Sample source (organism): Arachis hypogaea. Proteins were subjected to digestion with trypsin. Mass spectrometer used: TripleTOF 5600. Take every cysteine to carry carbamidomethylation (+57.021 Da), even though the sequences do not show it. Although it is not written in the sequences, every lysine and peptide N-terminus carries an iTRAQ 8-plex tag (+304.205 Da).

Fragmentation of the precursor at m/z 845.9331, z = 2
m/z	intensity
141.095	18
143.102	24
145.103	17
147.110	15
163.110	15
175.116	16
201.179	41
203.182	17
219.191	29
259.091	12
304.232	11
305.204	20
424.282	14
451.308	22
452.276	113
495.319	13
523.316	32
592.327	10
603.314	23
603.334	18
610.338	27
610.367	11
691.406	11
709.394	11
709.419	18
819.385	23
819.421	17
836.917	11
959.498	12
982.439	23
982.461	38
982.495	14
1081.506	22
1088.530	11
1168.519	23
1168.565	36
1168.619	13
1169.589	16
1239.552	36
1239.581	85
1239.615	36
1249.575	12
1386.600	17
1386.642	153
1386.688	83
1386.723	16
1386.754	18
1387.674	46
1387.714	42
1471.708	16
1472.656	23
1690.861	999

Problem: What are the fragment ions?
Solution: 175.116 -> y1, 424.282 -> a1, 452.276 -> b1, 495.319 -> a2, 523.316 -> b2, 592.327 -> b3-H2O, 603.314 -> y5, 610.338 -> b3, 691.406 -> b4-H2O, 709.419 -> b4, 819.385 -> y7, 836.917 -> p-H2O^2, 959.498 -> b6, 982.461 -> y8, 1081.506 -> y9, 1088.530 -> b7, 1168.565 -> y10, 1169.589 -> b8-H2O, 1239.581 -> y11, 1690.861 -> p

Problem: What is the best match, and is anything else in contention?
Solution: FASVYSEVQNSR
How sure: 99%

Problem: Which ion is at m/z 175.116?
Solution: You are looking at y1 at m/z 175.116, which corresponds to the last residue (R), charge 1+.

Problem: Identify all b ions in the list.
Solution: b1, b2, b3, b4, b6 and b7.

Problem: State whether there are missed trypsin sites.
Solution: Count: 0.

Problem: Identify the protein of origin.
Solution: Phosphofructokinase domain-containing protein (Ahy_B01g056073, A0A445AXV1), residues 25 to 36 (not unique: other genes encoding it, 1).